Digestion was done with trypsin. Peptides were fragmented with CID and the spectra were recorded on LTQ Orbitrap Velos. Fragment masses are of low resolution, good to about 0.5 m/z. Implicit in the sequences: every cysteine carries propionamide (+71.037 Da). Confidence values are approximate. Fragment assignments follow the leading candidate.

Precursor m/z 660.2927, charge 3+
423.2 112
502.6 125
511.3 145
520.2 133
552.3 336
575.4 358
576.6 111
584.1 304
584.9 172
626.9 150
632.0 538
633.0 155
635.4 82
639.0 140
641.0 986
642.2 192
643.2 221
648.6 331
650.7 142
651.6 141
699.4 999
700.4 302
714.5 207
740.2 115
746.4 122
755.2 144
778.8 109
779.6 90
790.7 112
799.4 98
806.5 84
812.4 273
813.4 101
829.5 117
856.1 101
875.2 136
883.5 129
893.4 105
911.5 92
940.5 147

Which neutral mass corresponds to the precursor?
1977.856 Da, which is the difference m/z − 1.00728 multiplied by 3.

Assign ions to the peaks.
- y3, 423.2
- b8²⁺, 520.2
- y4, 552.3
- b9-H2O²⁺, 575.4
- b9²⁺, 584.1
- b10-H2O²⁺, 632.0
- b5, 635.4
- b10²⁺, 641.0
- y5, 699.4
- y5 iso1, 700.4
- b11²⁺, 714.5
- y11²⁺ or b6-H2O, 746.4
- b12²⁺, 778.8
- y6, 812.4
- y6 iso1, 813.4
- b13²⁺, 829.5
- b7, 911.5
- y7, 940.5

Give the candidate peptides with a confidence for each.
ESDRM(+15.99)EFQQLFETM(+15.99)R
Match confidence: 99%
Alternatives: -

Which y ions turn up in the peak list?
y3, y4, y5, y6 and y7.

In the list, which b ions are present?
b5, b7, b8, b9, b10, b11, b12 and b13.

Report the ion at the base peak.
The ion at m/z 699.4 is y5, corresponding to the last 5 residues (FETMR), charge 1+.

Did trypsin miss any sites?
Missed cleavages: 1; C-terminal to R4.